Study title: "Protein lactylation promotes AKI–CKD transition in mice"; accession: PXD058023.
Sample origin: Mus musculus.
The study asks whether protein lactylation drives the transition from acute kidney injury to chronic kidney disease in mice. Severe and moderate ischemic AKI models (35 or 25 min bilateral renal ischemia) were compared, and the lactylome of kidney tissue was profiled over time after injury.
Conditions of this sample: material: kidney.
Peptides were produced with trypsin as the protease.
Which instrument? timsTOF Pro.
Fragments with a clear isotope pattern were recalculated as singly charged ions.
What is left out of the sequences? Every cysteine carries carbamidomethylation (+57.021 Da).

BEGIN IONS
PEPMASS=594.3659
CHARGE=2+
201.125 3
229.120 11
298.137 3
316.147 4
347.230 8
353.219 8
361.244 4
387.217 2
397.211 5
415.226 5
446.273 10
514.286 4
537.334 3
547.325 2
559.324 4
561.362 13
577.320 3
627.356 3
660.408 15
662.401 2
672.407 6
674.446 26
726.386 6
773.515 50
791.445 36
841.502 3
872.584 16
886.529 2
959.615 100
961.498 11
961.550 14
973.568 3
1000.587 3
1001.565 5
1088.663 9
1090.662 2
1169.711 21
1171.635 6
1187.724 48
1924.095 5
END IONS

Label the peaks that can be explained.
201.125 a2 | 229.120 b2 | 298.137 b3-H2O | 316.147 b3 | 347.230 y3 | 397.211 b4-H2O | 415.226 b4 | 514.286 b5 | 561.362 y4 | 674.446 y5 | 773.515 y6 | 841.502 b7 | 872.584 y7 | 959.615 y8 | 1088.663 y9 | 1187.724 precursor

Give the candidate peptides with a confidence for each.
* VESVVIK(hib)SLK (confidence 90%)

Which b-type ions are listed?
b2, b3, b4, b5 and b7.

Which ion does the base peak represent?
m/z 959.615 corresponds to y8, i.e. the last 8 residues (SVVIKSLK), charge 1+.

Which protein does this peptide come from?
Myoferlin (Myof, Q69ZN7), residues 1325 to 1334.